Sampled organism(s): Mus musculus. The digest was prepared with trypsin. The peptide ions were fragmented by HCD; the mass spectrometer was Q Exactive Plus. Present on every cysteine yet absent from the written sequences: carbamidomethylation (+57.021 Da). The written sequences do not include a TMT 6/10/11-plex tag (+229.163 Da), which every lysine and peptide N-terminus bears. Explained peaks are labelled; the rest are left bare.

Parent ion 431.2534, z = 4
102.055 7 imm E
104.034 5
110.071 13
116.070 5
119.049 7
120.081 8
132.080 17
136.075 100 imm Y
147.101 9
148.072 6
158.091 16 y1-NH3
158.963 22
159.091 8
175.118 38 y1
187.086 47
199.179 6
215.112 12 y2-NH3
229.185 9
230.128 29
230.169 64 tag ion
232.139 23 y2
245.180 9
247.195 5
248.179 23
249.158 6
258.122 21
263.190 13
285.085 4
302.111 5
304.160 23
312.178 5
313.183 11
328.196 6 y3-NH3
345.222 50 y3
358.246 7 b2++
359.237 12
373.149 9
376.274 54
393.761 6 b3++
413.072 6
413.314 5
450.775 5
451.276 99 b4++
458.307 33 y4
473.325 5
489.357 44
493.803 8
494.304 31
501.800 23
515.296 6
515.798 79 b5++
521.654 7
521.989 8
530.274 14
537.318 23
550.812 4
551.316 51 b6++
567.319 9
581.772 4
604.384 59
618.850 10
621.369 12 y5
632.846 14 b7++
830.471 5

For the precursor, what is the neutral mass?
Multiplying (m/z − 1.00728) by 4 gives a neutral mass of 1720.984 Da.

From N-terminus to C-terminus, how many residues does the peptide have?
Residue count: 11.

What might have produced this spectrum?
QKADEAYLIGR
Estimated probability: 0.99

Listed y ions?
y1, y2, y3, y4 and y5.

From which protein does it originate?
Pyruvate carboxylase, mitochondrial (Pc, Q05920), residues 78 to 88 (not unique: other genes encoding it, 1).

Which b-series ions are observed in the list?
b2, b3, b4, b5, b6 and b7.